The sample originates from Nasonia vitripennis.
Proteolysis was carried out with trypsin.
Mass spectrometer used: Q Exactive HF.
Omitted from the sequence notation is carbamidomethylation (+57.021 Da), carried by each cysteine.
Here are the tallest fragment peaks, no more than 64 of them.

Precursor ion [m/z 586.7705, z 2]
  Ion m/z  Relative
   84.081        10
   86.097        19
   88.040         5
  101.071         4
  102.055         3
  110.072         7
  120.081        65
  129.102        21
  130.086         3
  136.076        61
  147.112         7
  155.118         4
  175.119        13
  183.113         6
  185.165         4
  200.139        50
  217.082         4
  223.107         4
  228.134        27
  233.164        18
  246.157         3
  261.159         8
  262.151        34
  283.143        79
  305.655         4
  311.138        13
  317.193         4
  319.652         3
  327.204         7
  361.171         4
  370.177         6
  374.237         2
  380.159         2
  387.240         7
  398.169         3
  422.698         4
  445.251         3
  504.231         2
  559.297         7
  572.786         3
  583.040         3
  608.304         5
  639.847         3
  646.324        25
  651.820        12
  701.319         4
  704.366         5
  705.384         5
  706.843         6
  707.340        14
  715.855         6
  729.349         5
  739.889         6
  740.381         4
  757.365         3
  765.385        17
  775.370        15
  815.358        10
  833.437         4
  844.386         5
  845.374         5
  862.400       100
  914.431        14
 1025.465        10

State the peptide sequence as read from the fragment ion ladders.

The neutral mass of the precursor (m/z 586.7705, 2+) is 1171.526 Da.

Reading from the C-terminal end, the y series starts at water plus a proton (19.018):
y1 175.119: +156.101 = R
y2 246.157: +71.038 = A
y3 317.193: +71.036 = A
y4 445.251: +128.058 = Q
y5 559.297: +114.046 = N
y6 646.324: +87.027 = S
y7 775.370: +129.046 = E
y8 862.400: +87.030 = S
y9 1025.465: +163.065 = Y
From the end of the y ladder to the whole peptide (MH+): 147.07 = F

b series from the N-terminal end, starting value H+ (1.007):
b2 311.138: +310.131 = perhaps F + Y (order unknown)
b3 398.169: +87.031 = S

With a calculated mass of 1171.526 Da, FYSESNQAAR is the matched peptide.

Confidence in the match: secure, 99%
Explained peaks:
Imm-Q: 101.071
Imm-E: 102.055
Imm-F: 120.081
Imm-Y: 136.076
y1: 175.119
internal-SE: 217.082
y2: 246.157
a2: 283.143
b2: 311.138
y3: 317.193
a3: 370.177
b3-H2O: 380.159
b3: 398.169
y8-H2O^2: 422.698
y4: 445.251
y9-H2O^2: 504.231
y5: 559.297
y6: 646.324
y7-H2O: 757.365
y7: 775.370
y8-H2O: 844.386
y8-NH3: 845.374
y8: 862.400
y9: 1025.465